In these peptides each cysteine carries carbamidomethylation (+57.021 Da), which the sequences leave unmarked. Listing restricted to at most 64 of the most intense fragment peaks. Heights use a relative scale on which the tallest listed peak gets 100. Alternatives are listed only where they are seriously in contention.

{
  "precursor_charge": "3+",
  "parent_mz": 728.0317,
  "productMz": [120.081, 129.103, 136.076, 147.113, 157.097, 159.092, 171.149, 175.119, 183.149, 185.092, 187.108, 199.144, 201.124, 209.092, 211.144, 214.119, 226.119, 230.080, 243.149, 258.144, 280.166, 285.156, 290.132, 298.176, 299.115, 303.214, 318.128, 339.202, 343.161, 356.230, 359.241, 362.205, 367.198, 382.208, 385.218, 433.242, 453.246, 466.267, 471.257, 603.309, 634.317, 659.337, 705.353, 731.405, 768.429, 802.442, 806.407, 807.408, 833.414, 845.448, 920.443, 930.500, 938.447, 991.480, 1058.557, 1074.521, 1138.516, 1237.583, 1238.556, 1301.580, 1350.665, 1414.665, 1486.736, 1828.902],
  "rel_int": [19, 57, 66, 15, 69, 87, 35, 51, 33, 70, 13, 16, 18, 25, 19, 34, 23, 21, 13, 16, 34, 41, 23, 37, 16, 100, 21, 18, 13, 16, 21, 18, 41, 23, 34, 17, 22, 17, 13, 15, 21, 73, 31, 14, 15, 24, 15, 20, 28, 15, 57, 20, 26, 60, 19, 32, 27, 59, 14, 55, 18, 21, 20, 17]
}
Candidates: {"SPISVAAAAIYM[Oxidation]ASQASEDKR": "99%"}
Mods: oxidation on M12
Molecular formula: C92H152N26O33S
Precursor mass error: -0.1 ppm
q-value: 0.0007
Stretches of unproven order: S1-P2, S4-A9, S17-D19
Peaks accounted for: 175.119 = y1; 303.214 = y2; 634.317 = y5; 705.353 = y6; 833.414 = y7; 920.443 = y8; 991.480 = y9; 1138.516 = y10; 1301.580 = y11; 1414.665 = y12; 185.092 = b2; 298.176 = b3; 768.429 = b9; 1074.521 = y10-CH4SO; 1237.583 = y11-CH4SO; 1350.665 = y12-CH4SO; 280.166 = b3-H2O; 367.198 = b4-H2O; 466.267 = b5-H2O; 157.097 = a2; 183.149 = int(PI-CO); 187.108 = int(SV); 201.124 = int(IS); 211.144 = int(PI); 214.119 = int(AAA); 258.144 = int(SVA); 285.156 = int(AAAA); 136.076 = imm(Y)

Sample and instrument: Species in the dataset: Spodoptera frugiperda and Trichoplusia ni. Experimental condition: strain: Sf21; material: cells; extract: tryptic peptides, high pH reversed-phase prefractionated; method: MaxQuant Andromeda peak list, HCD FTMS. The enzyme used for digestion was trypsin. Fragments with a clear isotope pattern were recalculated as singly charged ions.